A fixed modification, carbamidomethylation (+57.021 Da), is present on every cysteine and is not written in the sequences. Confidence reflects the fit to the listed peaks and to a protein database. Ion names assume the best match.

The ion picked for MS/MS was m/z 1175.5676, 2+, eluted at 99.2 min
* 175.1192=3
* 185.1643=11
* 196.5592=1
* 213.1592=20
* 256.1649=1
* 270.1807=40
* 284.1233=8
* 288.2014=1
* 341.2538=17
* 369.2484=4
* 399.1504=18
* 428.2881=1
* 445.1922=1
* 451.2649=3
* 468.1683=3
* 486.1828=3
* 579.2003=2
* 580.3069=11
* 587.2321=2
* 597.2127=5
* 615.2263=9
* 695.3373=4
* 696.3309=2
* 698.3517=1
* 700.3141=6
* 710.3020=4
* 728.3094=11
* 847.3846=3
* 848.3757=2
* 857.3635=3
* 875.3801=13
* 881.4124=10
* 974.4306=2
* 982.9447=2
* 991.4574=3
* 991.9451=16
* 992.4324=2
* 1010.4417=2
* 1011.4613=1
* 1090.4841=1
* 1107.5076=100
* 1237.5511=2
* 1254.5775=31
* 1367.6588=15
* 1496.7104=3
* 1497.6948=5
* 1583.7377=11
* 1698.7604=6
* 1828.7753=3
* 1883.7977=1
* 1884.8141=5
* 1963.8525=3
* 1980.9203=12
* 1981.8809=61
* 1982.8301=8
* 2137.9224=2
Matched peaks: {"175.1192": "y1 +R", "288.2014": "y2 +L", "451.2649": "y3 +Y", "580.3069": "y4 +E", "695.3373": "y5 +D", "881.4124": "y6 +W", "1107.5076": "y8 +PE", "1254.5775": "y9 +F", "1367.6588": "y10 +L", "1496.7104": "y11 +E", "1583.7377": "y12 +S", "1698.7604": "y13 +D", "1884.8141": "y15 +GE", "1981.8809": "y16 +P", "213.1592": "b2 +VL", "270.1807": "b3 +G", "369.2484": "b4 +V", "1090.4841": "y8-NH3", "1237.5511": "y9-NH3", "1963.8525": "y16-H2O", "185.1643": "a2", "341.2538": "a4", "284.1233": "internal PGE", "399.1504": "internal PGED", "445.1922": "internal DSEL", "486.1828": "internal PGEDS", "615.2263": "internal PGEDSE"}
Proposed peptide: VLGVPGEDSELFPEWDEYLR
Est. probability: 99%
Modifications: none | Calculated monoisotopic mass: 2349.1165 Da | Mass error: +1.8 ppm | Matched intensity: 77% | Bonds covered: 16 of 19 | Order not shown by the fragments: V1-L2, G6-E7, P13-E14

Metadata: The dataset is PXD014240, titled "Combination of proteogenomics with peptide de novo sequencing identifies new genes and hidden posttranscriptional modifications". The sample is from Sordaria macrospora. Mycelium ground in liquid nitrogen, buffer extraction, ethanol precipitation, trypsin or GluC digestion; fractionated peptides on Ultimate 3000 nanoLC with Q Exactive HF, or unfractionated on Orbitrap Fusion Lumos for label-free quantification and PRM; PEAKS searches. Conditions of this sample: strain: R19027 (wild type); genotype: wild type; genome: PRJNA391581; material: mycelium; time: 7 days; medium: BMM liquid medium; method: trypsin digestion, pH 8. Cleaved with trypsin.